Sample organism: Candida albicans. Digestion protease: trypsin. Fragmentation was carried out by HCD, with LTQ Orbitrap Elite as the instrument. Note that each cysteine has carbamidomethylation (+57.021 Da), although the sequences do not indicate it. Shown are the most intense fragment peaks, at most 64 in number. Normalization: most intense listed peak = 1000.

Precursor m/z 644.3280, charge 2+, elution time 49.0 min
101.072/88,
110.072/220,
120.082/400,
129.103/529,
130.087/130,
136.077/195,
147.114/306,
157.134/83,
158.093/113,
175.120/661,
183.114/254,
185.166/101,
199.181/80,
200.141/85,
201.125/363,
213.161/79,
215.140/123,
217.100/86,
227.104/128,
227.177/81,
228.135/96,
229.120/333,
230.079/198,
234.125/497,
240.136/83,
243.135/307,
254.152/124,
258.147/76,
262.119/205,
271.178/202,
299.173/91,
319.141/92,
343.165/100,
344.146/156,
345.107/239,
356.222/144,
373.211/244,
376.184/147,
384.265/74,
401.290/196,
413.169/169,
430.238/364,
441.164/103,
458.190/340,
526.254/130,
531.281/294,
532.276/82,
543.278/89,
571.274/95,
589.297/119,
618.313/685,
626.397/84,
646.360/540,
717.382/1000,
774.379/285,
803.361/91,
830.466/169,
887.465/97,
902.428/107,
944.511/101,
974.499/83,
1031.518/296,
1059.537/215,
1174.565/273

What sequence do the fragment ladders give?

Precursor m/z 644.3280, charge 2+, neutral mass 1286.641 Da.

Here is the y series, read from the C-terminus and starting from water plus a proton (19.018):
y1 147.114: +128.096 = K
y3 373.211: +226.097 = a gap that could be E + P
y5 531.281: +158.070 = a gap that could be A + S, or G + T
y6 618.313: +87.032 = S
y7 717.382: +99.069 = V
y8 830.466: +113.084 = L/I
y9 944.511: +114.045 = N
y10 1059.537: +115.026 = D
y11 1174.565: +115.028 = D
What is left from the last y ion to MH+: 113.08 = L/I

Here is the b series, read from the N-terminus and starting from a proton (1.007):
b2 229.120: +228.113 = a gap that could be D + L/I, or E + V, or M + P
b3 344.146: +115.026 = D
b4 458.190: +114.044 = N
b5 571.274: +113.084 = L/I

That gives LDDNLVS{158.070}{226.097}K; these steps do not settle the rest. Mass does not tell L from I, so L stands for either.

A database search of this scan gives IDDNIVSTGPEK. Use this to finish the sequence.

158.070 Da is TG, whose residues add up to 158.069.
226.097 Da is PE, whose residues add up to 226.095.
Whole peptide: calculated 1286.635 Da, measured 1286.641.

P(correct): 0.99
Ions assigned:
- 717.382: y7
- 618.313: y6
- 129.103: y1-H2O
- 201.125: a2
- 458.190: b4
- 229.120: b2
- 147.114: y1
- 531.281: y5
- 1174.565: y11
- 373.211: y3
- 345.107: internal DDN
- 1059.537: y10
- 830.466: y8
- 344.146: b3
- 130.087: y1-NH3
- 441.164: b4-NH3
- 944.511: y9
- 343.165: internal DNI
- 571.274: b5
- 543.278: a5
- 258.147: y2-H2O